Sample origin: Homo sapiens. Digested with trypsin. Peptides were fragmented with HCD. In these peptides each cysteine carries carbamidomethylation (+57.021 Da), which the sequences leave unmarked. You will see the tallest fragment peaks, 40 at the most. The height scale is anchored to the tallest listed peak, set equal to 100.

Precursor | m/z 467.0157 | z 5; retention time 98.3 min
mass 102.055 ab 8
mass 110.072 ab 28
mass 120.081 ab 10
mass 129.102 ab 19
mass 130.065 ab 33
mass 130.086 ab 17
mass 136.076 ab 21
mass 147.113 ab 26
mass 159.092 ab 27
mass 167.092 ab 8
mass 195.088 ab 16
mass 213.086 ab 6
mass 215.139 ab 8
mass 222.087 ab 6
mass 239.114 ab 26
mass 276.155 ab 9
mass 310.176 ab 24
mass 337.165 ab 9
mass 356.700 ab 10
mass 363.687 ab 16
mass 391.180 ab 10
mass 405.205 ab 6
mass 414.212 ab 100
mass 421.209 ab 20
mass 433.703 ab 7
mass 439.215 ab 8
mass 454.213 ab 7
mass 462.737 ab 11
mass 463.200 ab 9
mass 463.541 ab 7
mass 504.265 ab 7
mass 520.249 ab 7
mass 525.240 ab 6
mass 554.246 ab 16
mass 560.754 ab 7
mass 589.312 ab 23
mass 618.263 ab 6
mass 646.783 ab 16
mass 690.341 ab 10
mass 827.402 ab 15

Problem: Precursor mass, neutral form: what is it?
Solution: Take the m/z, subtract 1.00728, multiply what remains by 5, and you get 2330.042 Da.

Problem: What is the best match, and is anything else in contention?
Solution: THFRAVDPDGDGHVSWDEYK
Certainty: very high

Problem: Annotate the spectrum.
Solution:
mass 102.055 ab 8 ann imm E
mass 110.072 ab 28 ann imm H
mass 120.081 ab 10 ann imm F
mass 129.102 ab 19 ann y1-H2O+
mass 130.065 ab 33 ann n/a
mass 130.086 ab 17 ann y1-NH3+
mass 136.076 ab 21 ann imm Y
mass 147.113 ab 26 ann y1+
mass 159.092 ab 27 ann imm W
mass 167.092 ab 8 ann GH-CO internal
mass 195.088 ab 16 ann GH internal
mass 213.086 ab 6 ann DP internal
mass 215.139 ab 8 ann n/a
mass 222.087 ab 6 ann n/a
mass 239.114 ab 26 ann b2+
mass 276.155 ab 9 ann n/a
mass 310.176 ab 24 ann y2+
mass 337.165 ab 9 ann n/a
mass 356.700 ab 10 ann b6++
mass 363.687 ab 16 ann n/a
mass 391.180 ab 10 ann n/a
mass 405.205 ab 6 ann b7-H2O++
mass 414.212 ab 100 ann b7++
mass 421.209 ab 20 ann y3-H2O+
mass 433.703 ab 7 ann n/a
mass 439.215 ab 8 ann y3+
mass 454.213 ab 7 ann n/a
mass 462.737 ab 11 ann b8++
mass 463.200 ab 9 ann n/a
mass 463.541 ab 7 ann n/a
mass 504.265 ab 7 ann n/a
mass 520.249 ab 7 ann b9++
mass 525.240 ab 6 ann n/a
mass 554.246 ab 16 ann y4+
mass 560.754 ab 7 ann y9++
mass 589.312 ab 23 ann n/a
mass 618.263 ab 6 ann y10++
mass 646.783 ab 16 ann y11++
mass 690.341 ab 10 ann n/a
mass 827.402 ab 15 ann b7+

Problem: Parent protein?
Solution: 45 kDa calcium-binding protein (SDF4, Q9BRK5), residues 144 to 163.

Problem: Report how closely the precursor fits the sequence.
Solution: The expected m/z is 467.0143, making the error +3.0 ppm.

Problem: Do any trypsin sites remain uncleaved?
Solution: The chain stayed uncut after R4, which makes 1.